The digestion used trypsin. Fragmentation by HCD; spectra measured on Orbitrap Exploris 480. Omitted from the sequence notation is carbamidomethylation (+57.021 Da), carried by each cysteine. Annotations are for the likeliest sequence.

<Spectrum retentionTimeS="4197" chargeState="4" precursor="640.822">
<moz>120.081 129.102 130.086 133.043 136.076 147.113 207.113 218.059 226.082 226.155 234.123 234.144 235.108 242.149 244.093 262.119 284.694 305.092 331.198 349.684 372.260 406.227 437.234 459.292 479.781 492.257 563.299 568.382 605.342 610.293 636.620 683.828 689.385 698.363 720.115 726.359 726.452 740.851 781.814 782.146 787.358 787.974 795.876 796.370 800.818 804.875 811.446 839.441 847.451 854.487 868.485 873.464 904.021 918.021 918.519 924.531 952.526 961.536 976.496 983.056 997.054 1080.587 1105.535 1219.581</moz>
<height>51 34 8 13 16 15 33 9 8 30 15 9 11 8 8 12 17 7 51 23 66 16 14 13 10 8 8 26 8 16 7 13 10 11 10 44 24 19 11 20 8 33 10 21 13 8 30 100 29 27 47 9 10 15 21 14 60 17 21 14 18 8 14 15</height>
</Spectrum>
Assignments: y1 +K (147.113), y2 +S (234.144), y3 +P (331.198), y4 +K (459.292), y6 +TE (689.385), y8 +GT (847.451), y9 +E (976.496), y10 +E (1105.535), y11 +N (1219.581), y11^2+ (610.293), y12^2+ +F (683.828), y13^2+ +N (740.851), y14^2+ +Q (804.875), b2 +SF (235.108), b4 +TR (492.257), b5 +A (563.299), b6 +Y (726.359), b7 +L (839.441), b8 +L (952.526), b9 +Q (1080.587), y1-H2O (129.102), y1-NH3 (130.086), y14-H2O^2+ (795.876), y14-NH3^2+ (796.370), a2 (207.113), a6 (698.363), a7 (811.446), a8 (924.531), int NE-H2O (226.082), int KP (226.155), int NF-CO (234.123), int LQ (242.149), int NE (244.093), int NF (262.119), imm(F) (120.081), imm(Y) (136.076)
Peptide candidates:
* SFTRAYLLQNFNEEGTTEKPSK (confidence 99%)
PTMs: none | Matched intensity: 60% | Observed mass: 2559.259 Da